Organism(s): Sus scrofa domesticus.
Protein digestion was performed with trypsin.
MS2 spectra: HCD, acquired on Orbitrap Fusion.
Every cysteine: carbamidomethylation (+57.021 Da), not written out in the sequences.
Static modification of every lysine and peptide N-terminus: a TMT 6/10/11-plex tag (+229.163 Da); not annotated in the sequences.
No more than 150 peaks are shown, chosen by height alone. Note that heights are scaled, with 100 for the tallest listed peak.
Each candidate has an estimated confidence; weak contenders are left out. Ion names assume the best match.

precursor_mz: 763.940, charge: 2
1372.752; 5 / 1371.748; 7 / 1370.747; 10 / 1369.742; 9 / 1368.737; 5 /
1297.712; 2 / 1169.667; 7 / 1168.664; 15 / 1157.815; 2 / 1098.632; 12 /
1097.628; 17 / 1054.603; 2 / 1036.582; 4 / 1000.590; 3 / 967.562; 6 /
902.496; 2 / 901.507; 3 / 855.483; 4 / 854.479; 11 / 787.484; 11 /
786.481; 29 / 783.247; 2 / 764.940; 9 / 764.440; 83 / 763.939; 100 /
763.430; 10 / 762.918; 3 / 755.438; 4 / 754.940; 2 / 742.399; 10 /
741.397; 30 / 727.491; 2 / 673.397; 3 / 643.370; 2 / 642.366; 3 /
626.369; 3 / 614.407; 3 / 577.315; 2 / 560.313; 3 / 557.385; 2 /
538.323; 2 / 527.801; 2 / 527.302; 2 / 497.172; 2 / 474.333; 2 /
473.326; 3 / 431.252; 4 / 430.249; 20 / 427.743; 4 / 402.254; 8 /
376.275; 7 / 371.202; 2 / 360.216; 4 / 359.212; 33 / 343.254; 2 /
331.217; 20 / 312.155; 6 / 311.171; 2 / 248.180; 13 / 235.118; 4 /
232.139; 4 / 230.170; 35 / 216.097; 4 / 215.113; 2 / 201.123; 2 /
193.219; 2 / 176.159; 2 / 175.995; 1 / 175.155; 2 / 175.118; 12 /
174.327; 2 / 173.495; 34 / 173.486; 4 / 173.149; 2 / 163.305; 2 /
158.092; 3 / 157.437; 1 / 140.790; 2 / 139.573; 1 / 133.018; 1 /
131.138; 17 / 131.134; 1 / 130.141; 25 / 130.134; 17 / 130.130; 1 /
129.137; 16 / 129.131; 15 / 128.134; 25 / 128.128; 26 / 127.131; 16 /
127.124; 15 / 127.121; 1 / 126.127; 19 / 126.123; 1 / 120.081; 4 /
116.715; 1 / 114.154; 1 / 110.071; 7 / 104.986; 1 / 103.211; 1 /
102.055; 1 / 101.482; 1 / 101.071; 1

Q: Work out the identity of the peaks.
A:
- y1 +R, 175.118
- y2 +G, 232.139
- y5 +SQI, 560.313
- y6 +L, 673.397
- y7 +L, 786.481
- y8 +D, 901.507
- y10 +PV, 1097.628
- y11 +A, 1168.664
- b1 +E, 359.212
- b2 +A, 430.249
- b3 +P, 527.302
- b4 +V, 626.369
- b5 +D, 741.397
- b6 +L, 854.479
- b7 +L, 967.562
- b8 +S, 1054.603
- y1-NH3, 158.092
- y2-NH3, 215.113
- b8-H2O, 1036.582
- a1, 331.217
- a2, 402.254
- p-H2O(2+), 754.940
- p(2+), 763.939
- internal LS, 201.123
- internal SQ, 216.097
- internal PVD, 312.155
- internal PVDLL, 538.323
- immonium Q, 101.071
- immonium E, 102.055
- whole tag, 230.170
- reporter ion, 126.123
- reporter ion, 126.127
- reporter ion, 127.121
- reporter ion, 127.124
- reporter ion, 127.131
- reporter ion, 128.128
- reporter ion, 128.134
- reporter ion, 129.131
- reporter ion, 129.137
- reporter ion, 130.130
- reporter ion, 130.134
- reporter ion, 130.141
- reporter ion, 131.134
- reporter ion, 131.138
- b1+i, 360.216
- b2+i, 431.252
- b5+i, 742.399
- p(2+)+i, 764.440
- p(2+)+2i, 764.940
- y7+i, 787.484
- b6+i, 855.483
- y10+i, 1098.632
- y11+i, 1169.667

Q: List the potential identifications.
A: EAPVDLLSQIGR [confident]

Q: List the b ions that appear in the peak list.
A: b1, b2, b3, b4, b5, b6, b7 and b8.